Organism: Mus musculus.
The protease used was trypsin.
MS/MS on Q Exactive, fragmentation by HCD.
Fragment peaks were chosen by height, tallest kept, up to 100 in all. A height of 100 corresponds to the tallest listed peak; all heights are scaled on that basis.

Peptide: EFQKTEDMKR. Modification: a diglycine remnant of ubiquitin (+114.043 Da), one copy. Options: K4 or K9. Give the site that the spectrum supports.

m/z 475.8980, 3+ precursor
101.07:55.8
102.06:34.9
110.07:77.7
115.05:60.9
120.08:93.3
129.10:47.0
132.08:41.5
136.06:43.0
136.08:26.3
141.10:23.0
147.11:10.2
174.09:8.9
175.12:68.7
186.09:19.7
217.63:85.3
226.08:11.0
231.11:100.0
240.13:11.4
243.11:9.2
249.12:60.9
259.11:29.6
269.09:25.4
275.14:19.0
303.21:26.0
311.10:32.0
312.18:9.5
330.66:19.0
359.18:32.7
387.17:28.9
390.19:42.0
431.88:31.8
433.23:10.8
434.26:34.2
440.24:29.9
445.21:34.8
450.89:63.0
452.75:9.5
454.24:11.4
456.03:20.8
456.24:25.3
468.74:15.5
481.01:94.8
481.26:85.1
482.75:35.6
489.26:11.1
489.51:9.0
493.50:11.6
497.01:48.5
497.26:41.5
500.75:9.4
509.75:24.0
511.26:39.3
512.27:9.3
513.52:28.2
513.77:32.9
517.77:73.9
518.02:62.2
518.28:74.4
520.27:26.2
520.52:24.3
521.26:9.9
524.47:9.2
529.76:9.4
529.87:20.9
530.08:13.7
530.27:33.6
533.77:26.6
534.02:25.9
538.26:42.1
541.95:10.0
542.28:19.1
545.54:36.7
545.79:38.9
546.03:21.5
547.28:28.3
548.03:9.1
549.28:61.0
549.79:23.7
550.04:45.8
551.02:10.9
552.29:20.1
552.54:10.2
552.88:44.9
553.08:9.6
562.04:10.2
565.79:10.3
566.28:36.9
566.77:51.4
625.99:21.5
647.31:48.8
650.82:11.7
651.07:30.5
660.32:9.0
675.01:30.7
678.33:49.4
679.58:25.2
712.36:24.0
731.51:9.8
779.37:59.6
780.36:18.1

The site is K4, and the peptide is written EFQK(+114.04)TEDMKR. y3++ at 217.63, y4 at 549.28 and y6 at 779.37 can be matched with the modification on K4, but not with it on K9.

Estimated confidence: 0.99
Fragment ions: 101.07 [imm Q], 102.06 [a1], 120.08 [imm F], 175.12 [y1], 217.63 [y3++], 249.12 [a2], 259.11 [b2-H2O], 275.14 [y4++], 303.21 [y2], 330.66 [y5-H2O++], 387.17 [b3-H2O], 390.19 [y6++], 434.26 [y3], 511.26 [y7++], 549.28 [y4], 566.28 [y8-H2O++], 566.77 [y8-NH3++], 647.31 [b4], 660.32 [y5-H2O], 678.33 [y5], 779.37 [y6]